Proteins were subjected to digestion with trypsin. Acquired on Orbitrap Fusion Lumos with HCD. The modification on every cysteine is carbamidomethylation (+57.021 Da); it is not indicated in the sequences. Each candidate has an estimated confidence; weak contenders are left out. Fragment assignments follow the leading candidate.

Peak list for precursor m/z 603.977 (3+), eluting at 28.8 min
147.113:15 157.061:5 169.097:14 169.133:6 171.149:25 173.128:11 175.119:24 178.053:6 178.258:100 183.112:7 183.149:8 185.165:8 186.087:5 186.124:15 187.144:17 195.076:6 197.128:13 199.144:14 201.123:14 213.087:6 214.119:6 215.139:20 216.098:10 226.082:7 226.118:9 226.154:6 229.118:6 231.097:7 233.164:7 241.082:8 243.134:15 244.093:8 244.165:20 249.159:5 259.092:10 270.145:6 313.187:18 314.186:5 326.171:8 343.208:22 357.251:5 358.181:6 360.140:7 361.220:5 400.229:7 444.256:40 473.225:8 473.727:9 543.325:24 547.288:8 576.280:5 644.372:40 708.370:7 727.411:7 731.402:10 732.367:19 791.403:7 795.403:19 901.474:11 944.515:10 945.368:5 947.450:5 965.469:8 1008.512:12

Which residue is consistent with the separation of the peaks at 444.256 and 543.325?
The interval measures 99.069 and matches valine (V), residue mass 99.068.

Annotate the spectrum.
175.119 is y1 | 343.208 is y3 | 444.256 is y4 | 543.325 is y5 | 644.372 is y6 | 791.403 is y7 | 965.469 is y9 | 186.087 is b2 | 314.186 is b3 | 576.280 is b5 | 732.367 is b7 | 214.119 is y4-NH3 2+ | 727.411 is y7-CH4SO | 901.474 is y9-CH4SO | 270.145 is int. TPA

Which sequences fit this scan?
ANKFDGVISSM(ox)TVTPAR
Est. probability: 0.99
Probable second peptide in the scan: VVNVSSIM(ox)SVR (2+), giving 199.144 is b2 | 313.187 is b3 | 361.220 is y3 | 708.370 is y6 | 795.403 is y7 | 1008.512 is y9